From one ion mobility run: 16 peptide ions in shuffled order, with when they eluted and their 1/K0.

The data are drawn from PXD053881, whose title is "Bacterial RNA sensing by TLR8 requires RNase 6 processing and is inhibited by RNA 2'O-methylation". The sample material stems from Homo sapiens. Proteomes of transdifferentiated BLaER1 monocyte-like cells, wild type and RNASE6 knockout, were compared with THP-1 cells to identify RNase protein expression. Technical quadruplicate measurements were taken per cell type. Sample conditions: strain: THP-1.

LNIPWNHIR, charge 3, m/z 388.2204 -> 1/K0 0.749, RT 49.8 min
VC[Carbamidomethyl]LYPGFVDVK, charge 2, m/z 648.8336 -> 1/K0 0.949, RT 68.2 min
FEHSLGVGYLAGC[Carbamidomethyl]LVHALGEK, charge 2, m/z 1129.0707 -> 1/K0 1.439, RT 83.7 min
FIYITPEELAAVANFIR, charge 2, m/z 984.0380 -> 1/K0 1.181, RT 95.2 min
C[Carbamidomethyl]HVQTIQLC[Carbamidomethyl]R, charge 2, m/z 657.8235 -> 1/K0 0.955, RT 19.5 min
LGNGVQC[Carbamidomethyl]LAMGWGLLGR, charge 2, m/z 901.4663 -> 1/K0 1.118, RT 85.9 min
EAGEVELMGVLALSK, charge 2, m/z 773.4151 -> 1/K0 1.035, RT 82.9 min
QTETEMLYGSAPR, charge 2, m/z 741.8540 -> 1/K0 1.005, RT 36.5 min
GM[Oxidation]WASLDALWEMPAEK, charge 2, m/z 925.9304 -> 1/K0 1.124, RT 86.4 min
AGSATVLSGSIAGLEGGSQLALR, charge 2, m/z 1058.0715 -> 1/K0 1.196, RT 77.7 min
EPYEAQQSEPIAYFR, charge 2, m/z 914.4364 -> 1/K0 1.099, RT 59.8 min
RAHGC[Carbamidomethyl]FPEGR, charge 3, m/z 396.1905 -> 1/K0 0.734, RT 5.6 min
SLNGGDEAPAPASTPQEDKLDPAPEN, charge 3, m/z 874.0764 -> 1/K0 0.937, RT 43.1 min
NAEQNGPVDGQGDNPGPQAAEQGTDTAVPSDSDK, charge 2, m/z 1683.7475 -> 1/K0 1.481, RT 35.3 min
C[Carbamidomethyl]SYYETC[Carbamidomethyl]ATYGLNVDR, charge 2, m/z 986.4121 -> 1/K0 1.132, RT 52.7 min
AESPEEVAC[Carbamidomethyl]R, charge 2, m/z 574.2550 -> 1/K0 0.869, RT 12.2 min